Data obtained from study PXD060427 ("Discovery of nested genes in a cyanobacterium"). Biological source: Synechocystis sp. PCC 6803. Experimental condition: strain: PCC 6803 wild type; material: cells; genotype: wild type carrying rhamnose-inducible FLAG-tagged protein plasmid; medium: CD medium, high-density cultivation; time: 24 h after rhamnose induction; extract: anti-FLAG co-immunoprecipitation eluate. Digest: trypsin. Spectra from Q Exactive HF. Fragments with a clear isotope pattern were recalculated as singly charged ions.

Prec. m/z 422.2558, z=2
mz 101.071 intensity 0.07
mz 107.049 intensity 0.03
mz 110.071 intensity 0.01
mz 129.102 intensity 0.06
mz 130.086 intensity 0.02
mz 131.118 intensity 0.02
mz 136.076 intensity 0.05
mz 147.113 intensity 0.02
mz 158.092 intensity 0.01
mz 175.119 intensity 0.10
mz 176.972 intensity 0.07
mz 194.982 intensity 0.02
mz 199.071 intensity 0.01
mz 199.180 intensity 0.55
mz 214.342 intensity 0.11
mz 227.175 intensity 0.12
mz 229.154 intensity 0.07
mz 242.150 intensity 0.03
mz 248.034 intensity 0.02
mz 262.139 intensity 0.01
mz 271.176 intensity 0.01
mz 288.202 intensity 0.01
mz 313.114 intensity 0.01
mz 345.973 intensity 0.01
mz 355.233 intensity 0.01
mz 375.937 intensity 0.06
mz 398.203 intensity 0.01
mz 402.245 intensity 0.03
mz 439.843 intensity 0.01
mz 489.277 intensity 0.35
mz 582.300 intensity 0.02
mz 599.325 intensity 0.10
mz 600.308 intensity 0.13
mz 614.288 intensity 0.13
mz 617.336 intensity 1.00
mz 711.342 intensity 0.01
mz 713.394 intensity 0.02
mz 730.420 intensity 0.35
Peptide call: ILQSNIR
Estimated probability: 99%
Theoretical neutral mass: 842.4974 Da
Precursor error: -0.4 ppm
Backbone bonds with an ion: 6 of 6
Taxon: Synechocystis sp.
Marked peaks: [(617.336, "y5+"), (199.180, "a2+"), (730.420, "y6+"), (489.277, "y4+"), (600.308, "y5-NH3+"), (227.175, "b2+"), (175.119, "y1+"), (599.325, "y5-H2O+"), (101.071, "Imm-Q"), (242.150, "int. LQ"), (402.245, "y3+"), (713.394, "y6-NH3+"), (288.202, "y2+"), (158.092, "y1-NH3+"), (271.176, "y2-NH3+"), (355.233, "b3+")]